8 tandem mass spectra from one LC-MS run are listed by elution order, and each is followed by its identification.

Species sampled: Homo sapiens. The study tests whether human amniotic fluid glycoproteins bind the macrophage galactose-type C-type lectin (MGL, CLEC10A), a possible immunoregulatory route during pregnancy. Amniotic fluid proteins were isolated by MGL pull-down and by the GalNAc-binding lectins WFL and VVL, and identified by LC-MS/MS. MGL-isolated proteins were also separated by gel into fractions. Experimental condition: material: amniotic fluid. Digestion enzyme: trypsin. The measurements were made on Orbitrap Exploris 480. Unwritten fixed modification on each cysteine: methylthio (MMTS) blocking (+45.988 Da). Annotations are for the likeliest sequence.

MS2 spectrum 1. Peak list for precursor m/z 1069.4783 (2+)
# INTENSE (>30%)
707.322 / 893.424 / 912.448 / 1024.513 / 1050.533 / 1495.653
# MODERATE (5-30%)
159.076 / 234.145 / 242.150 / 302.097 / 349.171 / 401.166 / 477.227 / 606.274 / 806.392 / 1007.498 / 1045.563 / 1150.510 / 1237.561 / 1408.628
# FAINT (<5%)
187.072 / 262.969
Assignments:
1495.653 → y(14)
707.322 → y(6)
893.424 → y(8)
1408.628 → y(13)
606.274 → y(5)
1237.561 → y(11)
806.392 → y(7)
477.227 → y(4)
234.145 → y(2)
401.166 → b(4)
302.097 → internal DN[+0.9840]A
1150.510 → y(10)
349.171 → y(3)
159.076 → internal N[+0.9840]A-CO
242.150 → internal LQ
187.072 → internal N[+0.9840]A
Best match: VDN[+0.9840]ALQSGNSQESVTEQDSK via the M+1 peak - 90%
Explained intensity: 57% | Bonds covered: 12 of 19

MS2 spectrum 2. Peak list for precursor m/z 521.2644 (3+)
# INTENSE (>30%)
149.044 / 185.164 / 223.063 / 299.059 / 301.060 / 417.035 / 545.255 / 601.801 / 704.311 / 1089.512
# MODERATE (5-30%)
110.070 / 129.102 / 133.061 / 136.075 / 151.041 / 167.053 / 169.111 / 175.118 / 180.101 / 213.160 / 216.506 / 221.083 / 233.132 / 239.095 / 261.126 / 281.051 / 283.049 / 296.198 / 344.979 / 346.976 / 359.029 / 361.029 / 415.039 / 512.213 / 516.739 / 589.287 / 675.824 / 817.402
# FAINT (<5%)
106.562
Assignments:
545.255 → y(10)^2
185.164 → a(2)
601.801 → y(11)^2
1089.512 → y(10)
704.311 → y(5)
817.402 → y(6)
213.160 → b(2)
589.287 → y(4)
110.070 → imm H
175.118 → y(1)
136.075 → imm Y
516.739 → y(9)^2
296.198 → b(3)-CH4SO
Best match: VLM[+15.9949]LGGSALN[+0.9840]HNYR - 98%
Explained intensity: 33% | Bonds covered: 8 of 13

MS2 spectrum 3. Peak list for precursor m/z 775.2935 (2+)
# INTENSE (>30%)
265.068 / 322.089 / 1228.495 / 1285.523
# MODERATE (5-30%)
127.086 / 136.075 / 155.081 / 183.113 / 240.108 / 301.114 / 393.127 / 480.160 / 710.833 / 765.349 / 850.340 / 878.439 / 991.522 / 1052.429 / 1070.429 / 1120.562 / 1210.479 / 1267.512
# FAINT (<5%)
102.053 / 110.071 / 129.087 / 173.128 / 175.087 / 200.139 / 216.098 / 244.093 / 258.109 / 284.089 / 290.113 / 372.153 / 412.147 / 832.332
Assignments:
265.068 → y(2)
322.089 → y(3)
1285.523 → b(12)
1228.495 → b(11)
850.340 → b(7)
1070.429 → b(9)
155.081 → internal GP
127.086 → internal GP-CO
1210.479 → b(11)-H2O
1267.512 → b(12)-H2O
480.160 → y(5)
393.127 → y(4)
1052.429 → b(9)-H2O
136.075 → imm Y
832.332 → b(7)-H2O
216.098 → internal SAG
Best match: KEDSCQLGYSAGPC - 90%
Explained intensity: 72% | Bonds covered: 5 of 13 | Termini: one end was not made by the enzyme

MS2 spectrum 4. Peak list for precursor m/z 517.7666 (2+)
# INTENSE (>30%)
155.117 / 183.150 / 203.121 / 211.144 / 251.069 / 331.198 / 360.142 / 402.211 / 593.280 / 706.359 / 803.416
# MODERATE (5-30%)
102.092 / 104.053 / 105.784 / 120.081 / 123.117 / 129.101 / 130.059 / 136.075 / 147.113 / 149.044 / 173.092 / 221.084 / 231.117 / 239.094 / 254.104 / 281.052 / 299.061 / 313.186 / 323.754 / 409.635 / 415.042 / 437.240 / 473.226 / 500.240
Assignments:
803.416 → y(7)
203.121 → a(2)
402.211 → y(7)^2
331.198 → y(3)
593.280 → y(5)
183.150 → internal PI-CO
360.142 → internal PIC
211.144 → internal PI
706.359 → y(6)
231.117 → b(2)
147.113 → y(1)
473.226 → internal PICL
129.101 → y(1)-H2O
313.186 → y(3)-H2O
104.053 → imm M
Best match: VMPICLPSK via the M+1 peak - 99%
Explained intensity: 62% | Bonds covered: 5 of 8

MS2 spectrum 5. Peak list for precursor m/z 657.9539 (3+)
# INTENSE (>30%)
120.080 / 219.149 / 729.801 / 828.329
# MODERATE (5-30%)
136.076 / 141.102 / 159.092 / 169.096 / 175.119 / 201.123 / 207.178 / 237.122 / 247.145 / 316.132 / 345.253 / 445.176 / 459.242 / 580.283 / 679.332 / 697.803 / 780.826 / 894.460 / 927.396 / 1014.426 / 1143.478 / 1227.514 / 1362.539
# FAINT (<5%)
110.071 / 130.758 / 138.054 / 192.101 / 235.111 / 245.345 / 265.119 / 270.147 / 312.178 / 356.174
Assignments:
120.080 → imm F
729.801 → y(12)^2
219.149 → a(2)
828.329 → y(6)
697.803 → y(12)-CH4SO^2
136.076 → imm Y
1014.426 → y(8)
247.145 → b(2)
1143.478 → y(9)
927.396 → y(7)
175.119 → y(1)
169.096 → internal PA
316.132 → internal PAM[+15.9949]
445.176 → internal PAM[+15.9949]E
237.122 → internal YT-CO
141.102 → internal PA-CO
459.242 → y(3)
312.178 → y(2)
110.071 → imm H
265.119 → internal YT
270.147 → internal TPA
Best match: FVYTPAM[+15.9949]ESVCGYFHR via the M+3 peak - 99%
Explained intensity: 79% | Bonds covered: 9 of 15

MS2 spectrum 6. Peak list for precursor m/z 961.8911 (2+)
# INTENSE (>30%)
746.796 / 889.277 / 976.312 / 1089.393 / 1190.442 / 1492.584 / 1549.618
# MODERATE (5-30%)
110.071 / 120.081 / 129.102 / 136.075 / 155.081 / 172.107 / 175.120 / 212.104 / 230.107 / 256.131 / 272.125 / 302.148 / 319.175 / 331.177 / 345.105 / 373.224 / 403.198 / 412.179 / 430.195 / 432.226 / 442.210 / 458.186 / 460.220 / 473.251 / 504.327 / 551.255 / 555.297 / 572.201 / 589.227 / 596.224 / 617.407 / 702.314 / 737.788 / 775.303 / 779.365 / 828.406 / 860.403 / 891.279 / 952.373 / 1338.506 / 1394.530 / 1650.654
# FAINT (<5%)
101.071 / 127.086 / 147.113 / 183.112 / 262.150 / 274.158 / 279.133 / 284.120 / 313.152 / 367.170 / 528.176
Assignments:
1190.442 → y(11)
976.312 → y(9)
1089.393 → y(10)
889.277 → y(8)
1394.530 → y(13)
952.373 → prec-NH3^2
155.081 → internal GP
272.125 → b(3)
737.788 → y(14)-NH3^2
120.081 → imm F
319.175 → y(3)
403.198 → internal PGFT
412.179 → b(5)-H2O
302.148 → y(3)-NH3
430.195 → b(5)
212.104 → internal GPG
175.120 → y(1)
596.224 → y(5)
256.131 → internal TGP
101.071 → imm Q
313.152 → internal TGPG
262.150 → y(2)
127.086 → internal GP-CO
Best match: DGVTGPGFTLSGSCCQGSR via the M+2 peak - 99%
Explained intensity: 47% | Bonds covered: 11 of 18

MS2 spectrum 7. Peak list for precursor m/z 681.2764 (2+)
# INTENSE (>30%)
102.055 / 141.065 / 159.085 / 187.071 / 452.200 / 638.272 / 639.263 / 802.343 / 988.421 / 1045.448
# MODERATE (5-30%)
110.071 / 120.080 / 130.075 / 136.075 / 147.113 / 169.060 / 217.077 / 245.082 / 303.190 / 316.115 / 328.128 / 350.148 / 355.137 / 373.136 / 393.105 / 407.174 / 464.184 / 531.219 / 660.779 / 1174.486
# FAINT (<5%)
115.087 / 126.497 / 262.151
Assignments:
187.071 → b(2)
638.272 → y(5)
452.200 → y(4)
102.055 → imm E
147.113 → y(1)
136.075 → imm Y
373.136 → b(4)
169.060 → b(2)-H2O
393.105 → internal WCG
316.115 → b(3)
407.174 → internal GWY
Best match: ADEGWYWCGVK via the M+2 peak - 90%
Explained intensity: 35% | Bonds covered: 6 of 10

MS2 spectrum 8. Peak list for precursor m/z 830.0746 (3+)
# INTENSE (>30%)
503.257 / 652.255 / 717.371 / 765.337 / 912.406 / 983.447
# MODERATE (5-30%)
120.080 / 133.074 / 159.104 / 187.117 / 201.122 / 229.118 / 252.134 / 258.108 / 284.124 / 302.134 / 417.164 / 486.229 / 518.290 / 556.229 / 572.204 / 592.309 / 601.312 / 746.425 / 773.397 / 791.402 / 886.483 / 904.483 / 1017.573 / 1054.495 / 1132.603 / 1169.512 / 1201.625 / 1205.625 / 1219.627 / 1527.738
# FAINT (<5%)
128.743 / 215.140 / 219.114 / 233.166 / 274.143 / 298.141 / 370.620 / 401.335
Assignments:
912.406 → y(8)
652.255 → y(6)
765.337 → y(7)
983.447 → y(9)
503.257 → y(5)
717.371 → b(14)^2
1169.512 → y(11)
904.483 → b(9)
1201.625 → b(12)-H2O
1219.627 → b(12)
1054.495 → y(10)
120.080 → imm F
886.483 → b(9)-H2O
201.122 → a(2)
1017.573 → b(10)
1132.603 → b(11)
791.402 → b(8)
773.397 → b(8)-H2O
601.312 → b(12)-H2O^2
486.229 → y(5)-NH3
302.134 → internal DSV
229.118 → b(2)
258.108 → internal DAA
252.134 → y(5)^2
284.124 → internal DSV-H2O
417.164 → internal DSVD
219.114 → internal AF
Best match: EVGTPHGIILDSVDAAFICPGSSR via the M+1 peak - 99%
Explained intensity: 79% | Bonds covered: 13 of 23